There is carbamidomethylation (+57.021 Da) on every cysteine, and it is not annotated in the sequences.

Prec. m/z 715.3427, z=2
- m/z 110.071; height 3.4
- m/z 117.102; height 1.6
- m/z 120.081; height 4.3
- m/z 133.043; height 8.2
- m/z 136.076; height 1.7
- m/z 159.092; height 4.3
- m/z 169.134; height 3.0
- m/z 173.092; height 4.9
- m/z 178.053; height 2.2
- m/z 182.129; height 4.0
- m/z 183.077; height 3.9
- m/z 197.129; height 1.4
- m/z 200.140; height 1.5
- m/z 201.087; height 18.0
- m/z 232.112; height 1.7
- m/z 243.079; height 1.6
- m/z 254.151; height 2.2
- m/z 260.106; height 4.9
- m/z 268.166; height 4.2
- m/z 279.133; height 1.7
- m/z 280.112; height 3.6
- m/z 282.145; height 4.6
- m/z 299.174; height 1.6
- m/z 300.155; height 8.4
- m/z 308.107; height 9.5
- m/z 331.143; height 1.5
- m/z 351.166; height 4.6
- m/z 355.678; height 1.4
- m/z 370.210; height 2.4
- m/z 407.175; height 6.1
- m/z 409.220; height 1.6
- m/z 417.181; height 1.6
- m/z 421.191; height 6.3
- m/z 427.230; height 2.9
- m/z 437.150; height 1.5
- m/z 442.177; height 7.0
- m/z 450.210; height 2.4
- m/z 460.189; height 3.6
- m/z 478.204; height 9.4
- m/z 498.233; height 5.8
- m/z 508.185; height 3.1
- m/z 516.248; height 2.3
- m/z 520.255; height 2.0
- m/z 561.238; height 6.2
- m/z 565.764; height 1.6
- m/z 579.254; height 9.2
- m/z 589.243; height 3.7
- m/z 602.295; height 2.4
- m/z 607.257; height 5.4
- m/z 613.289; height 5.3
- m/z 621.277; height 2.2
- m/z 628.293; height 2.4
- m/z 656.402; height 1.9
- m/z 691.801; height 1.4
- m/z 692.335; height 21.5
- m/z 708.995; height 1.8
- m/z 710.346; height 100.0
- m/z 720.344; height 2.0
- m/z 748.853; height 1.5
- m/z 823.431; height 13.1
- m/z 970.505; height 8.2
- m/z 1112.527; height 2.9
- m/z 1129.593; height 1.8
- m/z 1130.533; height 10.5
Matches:
- EAVCFIPGEGHTL, confident, 99%
PTMs: only the fixed ones
Calculated mass: 1428.6708 Da
Matched intensity: 81%
Backbone bonds with an ion: 8 of 12
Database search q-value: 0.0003
Cleavage: one end was not made by the enzyme
Fragment annotation: 370.210 is y3, 427.230 is y4, 613.289 is y6, 710.346 is y7, 355.678 is y7++, 823.431 is y8, 970.505 is y9, 1130.533 is y10, 565.764 is y10++, 201.087 is b2, 300.155 is b3, 460.189 is b4, 607.257 is b5, 720.344 is b6, 409.220 is y4-H2O, 692.335 is y7-H2O, 1112.527 is y10-H2O, 183.077 is b2-H2O, 282.145 is b3-H2O, 442.177 is b4-H2O, 589.243 is b5-H2O, 173.092 is a2, 232.112 is int VC-CO, 260.106 is int VC, 268.166 is int IPG, 280.112 is int CF-CO, 308.107 is int CF, 331.143 is int AVC, 407.175 is int VCF, 421.191 is int CFI, 478.204 is int PGEGH, 579.254 is int PGEGHT, 110.071 is immonium H, 120.081 is immonium F, 133.043 is immonium C(cam)

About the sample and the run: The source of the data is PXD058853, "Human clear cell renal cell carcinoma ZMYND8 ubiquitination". The sample was obtained from Homo sapiens. Experimental condition: strain: HEK293T; material: cell lysate immunoprecipitate; genotype: overexpression of tagged ZMYND8, ubiquitin and SPOP. Proteolysis was carried out with trypsin. Spectrometer: LTQ Orbitrap Elite. Processing: isotope clusters collapsed and converted to charge 1; other peaks left as measured.